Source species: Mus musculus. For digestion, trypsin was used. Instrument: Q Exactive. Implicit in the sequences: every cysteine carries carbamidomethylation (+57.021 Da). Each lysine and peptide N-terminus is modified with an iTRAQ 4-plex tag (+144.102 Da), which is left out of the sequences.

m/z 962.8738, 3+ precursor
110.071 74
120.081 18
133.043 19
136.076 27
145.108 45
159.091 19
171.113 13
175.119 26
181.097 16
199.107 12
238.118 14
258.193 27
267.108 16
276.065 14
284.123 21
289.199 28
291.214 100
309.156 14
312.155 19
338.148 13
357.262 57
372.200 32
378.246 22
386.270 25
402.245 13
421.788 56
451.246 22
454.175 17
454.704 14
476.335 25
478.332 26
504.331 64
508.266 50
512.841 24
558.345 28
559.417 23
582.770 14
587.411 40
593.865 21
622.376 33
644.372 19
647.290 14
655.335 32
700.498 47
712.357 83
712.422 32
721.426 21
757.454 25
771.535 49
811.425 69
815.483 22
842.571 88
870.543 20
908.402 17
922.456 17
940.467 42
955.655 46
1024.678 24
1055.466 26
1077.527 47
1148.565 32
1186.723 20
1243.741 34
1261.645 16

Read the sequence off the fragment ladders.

The 3+ precursor ion, m/z 962.8738, has neutral mass 2885.600 Da.

y series, read from the C-terminus, starting from water plus a proton (19.018):
y1 291.214: +272.196 = K(+144.10)
y2 451.246: +160.032 = C(+57.02)
y3 508.266: +57.020 = G
y4 655.335: +147.069 = F
y5 712.357: +57.022 = G
y6 811.425: +99.068 = V
y7 940.467: +129.042 = E
y8 1077.527: +137.060 = H
y9 1148.565: +71.038 = A
y10 1261.645: +113.080 = L/I
What remains between the final y ion and the whole peptide (MH+)? 1624.96 = an open gap

b series (read from the N-terminus; start 1.007, a proton):
b? 587.411: +586.404 = an open gap
b? 700.498: +113.087 = L/I
b? 771.535: +71.037 = A
b? 842.571: +71.036 = A
b? 955.655: +113.084 = L/I
b? 1186.723: +231.068 = tentatively A + C(+57.02), order unknown
b? 1243.741: +57.018 = G

The complement of y 1261.645 lies 382.23 from b 1243.741: an open gap

So far the sequence reads <586.404>LAAL<231.068>G<382.23>LAHEVGFGCK, with masses in place of the unread parts. Read L as L or I.

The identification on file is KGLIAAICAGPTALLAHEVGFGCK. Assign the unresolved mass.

Gap 586.404 -> [iTRAQ4plex]-K[iTRAQ4plex]GL (586.405)
Gap 231.068 -> C[Carbamidomethyl]A (231.068)
Gap 382.23 -> PTAL (382.222)
Calculated mass 2885.598 Da; observed 2885.600 Da.

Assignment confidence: 0.99
Fragment ions: 291.21 (y1), 842.57 (b6), 712.36 (y5), 110.07 (immonium H), 811.43 (y6), 421.79 (b6^2+), 508.27 (y3), 771.54 (b5), 1077.53 (y8), 700.50 (b4), 955.66 (b7), 145.11 (whole tag), 940.47 (y7), 587.41 (b3), 1243.74 (b10), 622.38 (b10^2+), 1148.57 (y9), 712.42 (b12-H2O^2+), 655.34 (y4), 558.35 (b8^2+), 478.33 (b7^2+), 386.27 (b5^2+), 559.42 (a3), 451.25 (y2), 721.43 (b12^2+), 593.87 (b9^2+), 1186.72 (b9), 133.04 (immonium C(cam)), 120.08 (immonium F), 922.46 (y7-H2O), 1261.65 (y10), 267.11 (int. HE), 181.10 (int. PT-H2O), 338.15 (int. AHE), 171.11 (int. GL), 199.11 (int. PT)